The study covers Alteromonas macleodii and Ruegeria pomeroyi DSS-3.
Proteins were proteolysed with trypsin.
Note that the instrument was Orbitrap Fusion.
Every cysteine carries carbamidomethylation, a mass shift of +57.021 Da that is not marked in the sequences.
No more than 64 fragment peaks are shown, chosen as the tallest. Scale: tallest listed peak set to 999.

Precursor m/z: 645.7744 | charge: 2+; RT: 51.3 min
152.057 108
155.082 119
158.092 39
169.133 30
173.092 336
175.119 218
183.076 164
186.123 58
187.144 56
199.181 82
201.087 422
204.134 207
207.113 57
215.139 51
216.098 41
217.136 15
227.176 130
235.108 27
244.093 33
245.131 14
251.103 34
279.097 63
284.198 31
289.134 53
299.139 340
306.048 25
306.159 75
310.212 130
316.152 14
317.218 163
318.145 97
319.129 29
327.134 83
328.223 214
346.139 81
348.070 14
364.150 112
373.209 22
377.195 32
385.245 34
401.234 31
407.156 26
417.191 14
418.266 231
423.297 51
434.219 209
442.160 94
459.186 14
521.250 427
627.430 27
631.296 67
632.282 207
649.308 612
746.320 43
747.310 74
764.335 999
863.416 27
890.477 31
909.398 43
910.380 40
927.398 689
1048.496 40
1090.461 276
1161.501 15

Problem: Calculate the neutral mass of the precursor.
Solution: Taking the proton mass 1.00728 off the m/z and then multiplying by 2 gives 1289.534 Da.

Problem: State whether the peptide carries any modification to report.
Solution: No, nothing to report.

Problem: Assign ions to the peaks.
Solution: [(158.092, "y1-NH3+"), (173.092, "a2+"), (175.119, "y1+"), (183.076, "b2-H2O+"), (201.087, "b2+"), (207.113, "internal AY-CO"), (216.098, "internal QS"), (235.108, "internal AY"), (244.093, "internal DQ"), (251.103, "internal YD-CO"), (279.097, "internal YD"), (289.134, "y2-NH3+"), (299.139, "internal YY-CO"), (306.159, "y2+"), (316.152, "y6-H2O++"), (327.134, "internal YY"), (346.139, "b3-H2O+"), (364.150, "b3+"), (377.195, "y3+"), (407.156, "internal YDQ"), (417.191, "y4-NH3+"), (434.219, "y4+"), (442.160, "internal YYD"), (521.250, "y5+"), (631.296, "y6-H2O+"), (632.282, "y6-NH3+"), (649.308, "y6+"), (746.320, "y7-H2O+"), (747.310, "y7-NH3+"), (764.335, "y7+"), (910.380, "y8-NH3+"), (927.398, "y8+"), (1090.461, "y9+"), (1161.501, "y10+")]

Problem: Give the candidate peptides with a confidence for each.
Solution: EAYYDQSGAMR (confidence 0.99)

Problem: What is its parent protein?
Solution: Glucose-6-phosphate 1-dehydrogenase (zwf-2, Q5LP19, Ruegeria pomeroyi), residues 224 to 234.